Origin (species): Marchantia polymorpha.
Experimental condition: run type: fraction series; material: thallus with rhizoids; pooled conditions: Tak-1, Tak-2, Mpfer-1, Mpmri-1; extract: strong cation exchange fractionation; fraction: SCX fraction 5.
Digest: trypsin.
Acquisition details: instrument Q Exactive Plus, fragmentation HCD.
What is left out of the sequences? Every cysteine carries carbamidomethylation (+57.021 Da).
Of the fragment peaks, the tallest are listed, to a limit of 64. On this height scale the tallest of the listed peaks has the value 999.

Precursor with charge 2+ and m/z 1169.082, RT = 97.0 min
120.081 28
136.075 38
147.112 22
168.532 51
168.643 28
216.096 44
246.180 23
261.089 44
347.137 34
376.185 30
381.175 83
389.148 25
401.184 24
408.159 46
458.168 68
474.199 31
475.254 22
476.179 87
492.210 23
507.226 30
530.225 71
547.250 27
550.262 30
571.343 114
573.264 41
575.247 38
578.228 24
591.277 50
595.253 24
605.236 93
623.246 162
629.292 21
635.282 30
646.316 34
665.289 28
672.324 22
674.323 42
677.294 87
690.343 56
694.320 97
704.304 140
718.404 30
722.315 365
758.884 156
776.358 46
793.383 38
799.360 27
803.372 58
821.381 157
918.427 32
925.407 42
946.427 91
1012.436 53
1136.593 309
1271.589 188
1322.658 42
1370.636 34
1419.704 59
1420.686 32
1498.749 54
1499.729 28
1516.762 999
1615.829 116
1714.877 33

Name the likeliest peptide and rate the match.
- SGAMEFVVPPADPSSFFPIDVK | 99%

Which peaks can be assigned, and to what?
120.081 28 imm(F)
136.075 38 ?
147.112 22 y1
168.532 51 ?
168.643 28 ?
216.096 44 b3
246.180 23 y2
261.089 44 internal-ME
347.137 34 b4
376.185 30 internal-EFV
381.175 83 internal-PPAD
389.148 25 internal-GAME
401.184 24 ?
408.159 46 internal-MEF
458.168 68 b5-H2O
474.199 31 ?
475.254 22 internal-EFVV
476.179 87 b5
492.210 23 ?
507.226 30 internal-MEFV
530.225 71 ?
547.250 27 ?
550.262 30 ?
571.343 114 y5
573.264 41 ?
575.247 38 ?
578.228 24 ?
591.277 50 ?
595.253 24 a6
605.236 93 b6-H2O
623.246 162 b6
629.292 21 ?
635.282 30 ?
646.316 34 ?
665.289 28 ?
672.324 22 ?
674.323 42 ?
677.294 87 ?
690.343 56 ?
694.320 97 a7
704.304 140 b7-H2O
718.404 30 y6
722.315 365 b7
758.884 156 y14++
776.358 46 ?
793.383 38 a8
799.360 27 ?
803.372 58 b8-H2O
821.381 157 b8
918.427 32 b9
925.407 42 ?
946.427 91 ?
1012.436 53 ?
1136.593 309 y10
1271.589 188 ?
1322.658 42 y12
1370.636 34 ?
1419.704 59 y13
1420.686 32 ?
1498.749 54 y14-H2O
1499.729 28 y14-NH3
1516.762 999 y14
1615.829 116 y15
1714.877 33 ?

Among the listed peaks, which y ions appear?
y1, y2, y5, y6, y10, y12, y13, y14 and y15.

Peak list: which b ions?
b3, b4, b5, b6, b7, b8 and b9.

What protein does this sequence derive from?
Coatomer subunit delta (AXG93_3810s1120, A0A176VDM9), residues 592 to 613; the same sequence is also encoded elsewhere (other genes: 1).